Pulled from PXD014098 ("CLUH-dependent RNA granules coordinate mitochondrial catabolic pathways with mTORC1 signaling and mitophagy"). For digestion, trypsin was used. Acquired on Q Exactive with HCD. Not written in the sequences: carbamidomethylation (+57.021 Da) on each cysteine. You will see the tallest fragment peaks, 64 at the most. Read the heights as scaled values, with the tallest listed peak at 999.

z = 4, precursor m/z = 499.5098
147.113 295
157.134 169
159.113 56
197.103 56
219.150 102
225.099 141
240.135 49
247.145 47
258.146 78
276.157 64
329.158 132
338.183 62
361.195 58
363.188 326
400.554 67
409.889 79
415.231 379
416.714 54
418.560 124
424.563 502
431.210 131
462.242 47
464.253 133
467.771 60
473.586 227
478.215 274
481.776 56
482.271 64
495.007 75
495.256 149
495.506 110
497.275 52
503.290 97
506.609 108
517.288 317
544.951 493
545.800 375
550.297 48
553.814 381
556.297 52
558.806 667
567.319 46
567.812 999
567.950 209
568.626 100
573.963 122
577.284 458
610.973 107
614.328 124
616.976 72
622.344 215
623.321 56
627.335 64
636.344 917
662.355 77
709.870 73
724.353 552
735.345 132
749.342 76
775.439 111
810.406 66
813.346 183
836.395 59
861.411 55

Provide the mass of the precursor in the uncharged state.
A neutral mass of 1994.010 Da follows from (m/z − 1.00728) × 4.

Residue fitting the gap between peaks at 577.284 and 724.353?
Gap 147.069: phenylalanine (F), residue mass 147.068.

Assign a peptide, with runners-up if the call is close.
GRDVHRAGIATHFVDSEK (prob. 99%)

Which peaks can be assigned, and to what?
b_11²⁺ at 567.812; b_12²⁺ at 636.344; b_11-H2O²⁺ at 558.806; y_6 at 724.353; b_12³⁺ at 424.563; b_15³⁺ at 544.951; y_5 at 577.284; y_3 at 363.188; b_10²⁺ at 517.288; y_1 at 147.113; y_4 at 478.215; b_13³⁺ at 473.586; p-NH3⁴⁺ at 495.256; b_3 at 329.158; y_7²⁺ at 431.210; b_16³⁺ at 573.963; p-NH3⁴⁺ iso1 at 495.506; b_14³⁺ at 506.609; int. FV-CO at 219.150; y_2-H2O at 258.146; p-H2O⁴⁺ at 495.007; b_13²⁺ at 709.870; b_17³⁺ at 616.976; b_12-H2O²⁺ at 627.335; y_2 at 276.157; b_6²⁺ at 361.195; b_2-NH3 at 197.103; y_7 at 861.411; b_8-NH3²⁺ at 416.714; y_15³⁺ at 556.297; int. FV at 247.145

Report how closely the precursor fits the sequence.
A theoretical m/z of 499.5093 puts the error at +0.9 ppm.

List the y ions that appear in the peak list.
y1, y2, y3, y4, y5, y6, y7 and y15.

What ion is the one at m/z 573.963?
What appears at m/z 573.963 is b_16³⁺, namely the first 16 residues (GRDVHRAGIATHFVDS), charge 3+.